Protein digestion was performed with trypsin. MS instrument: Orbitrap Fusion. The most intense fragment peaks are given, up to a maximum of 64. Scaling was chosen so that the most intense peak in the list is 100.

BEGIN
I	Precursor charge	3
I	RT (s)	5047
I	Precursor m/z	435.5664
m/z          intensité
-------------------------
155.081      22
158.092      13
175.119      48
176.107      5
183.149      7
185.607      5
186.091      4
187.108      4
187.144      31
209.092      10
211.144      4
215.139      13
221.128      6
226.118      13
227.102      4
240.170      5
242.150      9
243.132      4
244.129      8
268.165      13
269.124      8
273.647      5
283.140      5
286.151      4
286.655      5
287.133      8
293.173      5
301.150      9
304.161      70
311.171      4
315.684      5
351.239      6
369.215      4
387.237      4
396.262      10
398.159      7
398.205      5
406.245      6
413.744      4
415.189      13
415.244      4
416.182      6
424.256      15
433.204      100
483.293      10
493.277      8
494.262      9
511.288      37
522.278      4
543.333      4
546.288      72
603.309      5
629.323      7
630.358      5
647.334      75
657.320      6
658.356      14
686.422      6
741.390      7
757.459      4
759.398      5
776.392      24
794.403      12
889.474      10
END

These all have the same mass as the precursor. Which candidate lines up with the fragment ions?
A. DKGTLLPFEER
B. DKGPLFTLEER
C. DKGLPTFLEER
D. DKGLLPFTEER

Candidate B.

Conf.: 0.99
Fragment matches: 155.081 -> internal-GP | 158.092 -> y1-NH3 | 175.119 -> y1 | 183.149 -> internal-PL-CO | 187.144 -> internal-TL-CO | 211.144 -> internal-PL | 215.139 -> internal-TL | 226.118 -> b2-H2O | 227.102 -> b2-NH3 | 243.132 -> internal-LE | 244.129 -> b2 | 268.165 -> internal-GPL | 273.647 -> y4^2 | 283.140 -> b3-H2O | 286.151 -> y2-H2O | 287.133 -> y2-NH3 | 301.150 -> b3 | 304.161 -> y2 | 396.262 -> internal-KGPL | 398.205 -> b4 | 415.189 -> y3-H2O | 416.182 -> y3-NH3 | 433.204 -> y3 | 483.293 -> a5 | 493.277 -> b5-H2O | 494.262 -> b5-NH3 | 511.288 -> b5 | 522.278 -> y9-H2O^2 | 546.288 -> y4 | 629.323 -> y5-H2O | 630.358 -> a6 | 647.334 -> y5 | 658.356 -> b6 | 741.390 -> b7-H2O | 759.398 -> b7 | 776.392 -> y6-H2O | 794.403 -> y6 | 889.474 -> y7-H2O